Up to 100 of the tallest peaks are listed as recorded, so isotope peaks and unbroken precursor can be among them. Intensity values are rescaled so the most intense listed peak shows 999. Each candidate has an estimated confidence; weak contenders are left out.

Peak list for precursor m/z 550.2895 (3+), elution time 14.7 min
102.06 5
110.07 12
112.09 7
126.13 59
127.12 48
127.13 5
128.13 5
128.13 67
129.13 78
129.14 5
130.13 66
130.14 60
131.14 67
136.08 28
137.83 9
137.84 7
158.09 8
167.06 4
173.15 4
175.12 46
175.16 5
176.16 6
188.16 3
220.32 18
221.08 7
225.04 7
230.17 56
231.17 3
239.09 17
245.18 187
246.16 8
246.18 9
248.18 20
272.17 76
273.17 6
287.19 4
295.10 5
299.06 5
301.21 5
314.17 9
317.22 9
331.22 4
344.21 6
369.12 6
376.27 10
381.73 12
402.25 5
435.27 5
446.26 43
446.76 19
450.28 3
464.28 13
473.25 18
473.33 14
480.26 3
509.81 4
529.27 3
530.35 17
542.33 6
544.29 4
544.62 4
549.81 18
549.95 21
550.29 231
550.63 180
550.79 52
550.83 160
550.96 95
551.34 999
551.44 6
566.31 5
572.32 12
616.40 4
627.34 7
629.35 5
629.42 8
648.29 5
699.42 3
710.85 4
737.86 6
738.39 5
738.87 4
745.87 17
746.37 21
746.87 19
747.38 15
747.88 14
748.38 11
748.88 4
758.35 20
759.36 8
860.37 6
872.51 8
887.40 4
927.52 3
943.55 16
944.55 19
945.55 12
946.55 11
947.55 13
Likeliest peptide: (tmt)-SYYDEETK(tmt)R
Reliability: 95%
Competing matches: none found
PTMs: a TMT 6/10/11-plex tag on the N-terminus and a TMT 6/10/11-plex tag on K8
Monoisotopic mass: 1647.8510 Da
Error: -2.6 ppm
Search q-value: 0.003
Protein: Alpha-1,4 glucan phosphorylase (DQK91_00720, A0A6P1ZKK9)
Order not shown by the fragments: S1-Y2, Y3-D4, T7-K8
Fragment annotation: 102.06 is E immonium, 112.09 is R-NH3 immonium, 126.13 is reporter ion, 127.12 is reporter ion, 127.13 is reporter ion, 128.13 is reporter ion, 128.13 is reporter ion, 129.13 is reporter ion, 129.14 is reporter ion, 130.13 is reporter ion, 130.14 is reporter ion, 131.14 is reporter ion, 136.08 is Y immonium, 158.09 is y1-NH3, 175.12 is y1, 230.17 is cleaved tag, 231.17 is cleaved tag 13C, 317.22 is y3++, 381.73 is y4++, 446.26 is y5++, 446.76 is y5++ 13C, 480.26 is b2, 544.29 is p-H2O+++, 544.62 is p-NH3+++, 550.29 is p+++, 550.63 is p+++ 13C, 550.96 is p+++ 13C2, 616.40 is y3-NH3, 737.86 is b8++, 758.35 is b4, 759.36 is b4 13C, 887.40 is b5

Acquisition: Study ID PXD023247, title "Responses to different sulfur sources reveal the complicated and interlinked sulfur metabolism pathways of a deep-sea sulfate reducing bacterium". Organism: Oceanidesulfovibrio marinus. Conditions of this sample: run type: fraction series; strain: CS1; material: cells. Cleaved with trypsin. MS/MS on Q Exactive Plus, fragmentation by HCD.